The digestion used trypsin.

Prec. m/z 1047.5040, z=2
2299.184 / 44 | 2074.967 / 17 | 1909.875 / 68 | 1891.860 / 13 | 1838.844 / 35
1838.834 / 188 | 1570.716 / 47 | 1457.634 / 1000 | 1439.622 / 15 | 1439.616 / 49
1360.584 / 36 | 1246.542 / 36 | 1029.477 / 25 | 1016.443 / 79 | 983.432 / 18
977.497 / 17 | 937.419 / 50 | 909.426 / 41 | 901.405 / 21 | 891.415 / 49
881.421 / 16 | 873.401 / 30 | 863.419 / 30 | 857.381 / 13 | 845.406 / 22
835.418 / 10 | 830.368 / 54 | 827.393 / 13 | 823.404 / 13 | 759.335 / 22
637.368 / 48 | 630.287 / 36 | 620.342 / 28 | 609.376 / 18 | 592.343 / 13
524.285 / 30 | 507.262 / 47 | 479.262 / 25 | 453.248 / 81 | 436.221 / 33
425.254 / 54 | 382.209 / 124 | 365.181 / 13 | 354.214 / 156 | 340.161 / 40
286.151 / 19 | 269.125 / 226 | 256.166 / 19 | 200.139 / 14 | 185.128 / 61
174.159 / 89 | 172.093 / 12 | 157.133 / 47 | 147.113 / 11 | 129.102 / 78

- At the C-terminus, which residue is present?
  That is arginine (R).

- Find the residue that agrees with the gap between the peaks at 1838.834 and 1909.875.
  The observed gap, 71.041, agrees with the residue mass of alanine (A), 71.037.

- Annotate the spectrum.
  - a_2, 157.133
- b_2, 185.128
- b_3, 256.166
- internal PGN, 269.125
- internal APGN, 340.161
- internal PGNI, 382.209
- internal PGNIP, 479.262
- b_6-NH3, 507.262
- b_6, 524.285
- a_7, 609.376
- b_7-NH3, 620.342
- y_4, 630.287
- b_7, 637.368
- y_5, 759.335
- y_6, 830.368
- y_7, 1016.443
- y_9, 1246.542
- y_10, 1360.584
- y_11-H2O, 1439.622
- y_11, 1457.634
- y_12, 1570.716
- y_15, 1838.834
- y_16-H2O, 1891.860
- y_16, 1909.875

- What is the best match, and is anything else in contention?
  AIAPGNIPNTEWAEEYYR
Reliability: very strong, 99%